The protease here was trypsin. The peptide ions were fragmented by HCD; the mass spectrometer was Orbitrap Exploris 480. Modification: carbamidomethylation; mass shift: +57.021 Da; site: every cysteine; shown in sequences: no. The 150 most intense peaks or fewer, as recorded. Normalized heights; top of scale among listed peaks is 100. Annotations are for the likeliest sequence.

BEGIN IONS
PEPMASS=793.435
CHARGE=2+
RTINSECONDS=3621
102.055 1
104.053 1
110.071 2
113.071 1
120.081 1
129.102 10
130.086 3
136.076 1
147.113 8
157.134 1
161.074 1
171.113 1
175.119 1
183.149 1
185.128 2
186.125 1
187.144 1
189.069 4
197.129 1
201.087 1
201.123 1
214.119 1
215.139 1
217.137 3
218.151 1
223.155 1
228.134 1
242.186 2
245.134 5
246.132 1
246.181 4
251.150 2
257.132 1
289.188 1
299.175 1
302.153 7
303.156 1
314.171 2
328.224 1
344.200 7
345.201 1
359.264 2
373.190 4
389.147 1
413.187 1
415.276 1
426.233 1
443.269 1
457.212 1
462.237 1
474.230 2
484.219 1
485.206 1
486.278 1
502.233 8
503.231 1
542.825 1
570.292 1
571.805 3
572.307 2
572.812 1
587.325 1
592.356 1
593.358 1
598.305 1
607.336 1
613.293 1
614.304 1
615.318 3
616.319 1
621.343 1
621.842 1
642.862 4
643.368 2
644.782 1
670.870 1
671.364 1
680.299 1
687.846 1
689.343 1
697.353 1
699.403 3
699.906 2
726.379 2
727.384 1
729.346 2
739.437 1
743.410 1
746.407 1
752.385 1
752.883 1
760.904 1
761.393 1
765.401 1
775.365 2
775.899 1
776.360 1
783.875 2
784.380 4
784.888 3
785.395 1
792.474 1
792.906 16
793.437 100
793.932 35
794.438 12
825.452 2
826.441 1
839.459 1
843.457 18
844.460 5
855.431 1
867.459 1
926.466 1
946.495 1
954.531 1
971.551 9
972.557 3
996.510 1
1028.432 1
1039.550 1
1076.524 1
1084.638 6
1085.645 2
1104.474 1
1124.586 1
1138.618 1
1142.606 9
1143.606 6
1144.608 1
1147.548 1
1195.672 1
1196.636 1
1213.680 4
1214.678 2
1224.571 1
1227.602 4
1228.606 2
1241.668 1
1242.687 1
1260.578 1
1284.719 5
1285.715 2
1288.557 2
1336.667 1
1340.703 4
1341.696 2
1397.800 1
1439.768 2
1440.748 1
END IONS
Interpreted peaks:
mz,ion
147.11,y1 +K
246.18,y2 +V
359.26,y3 +I
746.41,y7
843.46,y8 +P
971.55,y9 +K
486.28,y9++
1084.64,y10 +I
542.83,y10++
1213.68,y11 +E
607.34,y11++
1284.72,y12 +A
642.86,y12++
1397.80,y13 +I
699.40,y13++
189.07,b2 +GM
302.15,b3 +I
373.19,b4 +A
502.23,b5 +E
615.32,b6 +I
743.41,b7 +K
1227.60,b12
614.30,b12++
1439.77,b14 +IV
129.10,y1-H2O
130.09,y1-NH3
825.45,y8-H2O
954.53,y9-NH3
1195.67,y11-H2O
484.22,b5-H2O
726.38,b7-NH3
161.07,a2
587.33,a6
793.44,p++
157.13,internal IA-CO
185.13,internal IA
201.09,internal AE
217.14,internal MI-CO
242.19,internal IK
245.13,internal MI
314.17,internal IAE
102.06,imm E
104.05,imm M
303.16,b3 isotope
616.32,b6 isotope
643.37,y12++ isotope
699.91,y13++ isotope
727.38,b7-NH3 isotope
793.93,p++ isotope
794.44,p++ 2nd isotope
844.46,y8 isotope
972.56,y9 isotope
1085.65,y10 isotope
1214.68,y11 isotope
1228.61,b12 isotope
1285.72,y12 isotope
Possible identities: {"GMIAEIKPNGTDIVK": 0.99}
Modifications: none | Share of listed intensity explained: 69% | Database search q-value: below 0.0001 | Measured neutral mass: 1584.855 Da